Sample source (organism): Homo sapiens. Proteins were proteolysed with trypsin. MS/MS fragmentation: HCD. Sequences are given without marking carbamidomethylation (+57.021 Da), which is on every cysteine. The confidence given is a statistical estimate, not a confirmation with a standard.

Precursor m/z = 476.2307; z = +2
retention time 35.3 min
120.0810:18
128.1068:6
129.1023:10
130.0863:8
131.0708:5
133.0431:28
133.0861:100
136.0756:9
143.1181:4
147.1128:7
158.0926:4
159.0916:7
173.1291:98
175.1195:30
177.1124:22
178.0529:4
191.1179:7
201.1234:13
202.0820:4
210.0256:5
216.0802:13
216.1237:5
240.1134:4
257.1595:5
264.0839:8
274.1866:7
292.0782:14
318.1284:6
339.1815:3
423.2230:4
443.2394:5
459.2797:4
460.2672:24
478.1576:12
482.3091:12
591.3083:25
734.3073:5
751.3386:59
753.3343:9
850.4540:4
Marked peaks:
mz,ion
173.1291,a_2
751.3386,y_5
175.1195,y_1
133.0431,Imm-C(cam)
591.3083,y_4
460.2672,y_3
292.0782,internal-CM
201.1234,b_2
478.1576,internal-CMW
264.0839,internal-CM-28
159.0916,Imm-W
274.1866,y_2
318.1284,internal-MW
443.2394,y_3-17
257.1595,y_2-17
734.3073,y_5-17
158.0926,y_1-17
Sequence: SLCMWVR (firm, 99%)
Mods: only the fixed ones | Chemical formula: C41H66N12O10S2 | Theoretical neutral mass: 950.4466 Da | Bonds covered: 5 of 6 | From protein: Dynein axonemal heavy chain 2 (DNAH2, Q9P225) | Protein's organism: Homo sapiens | Residues the ladder does not order: S1-L2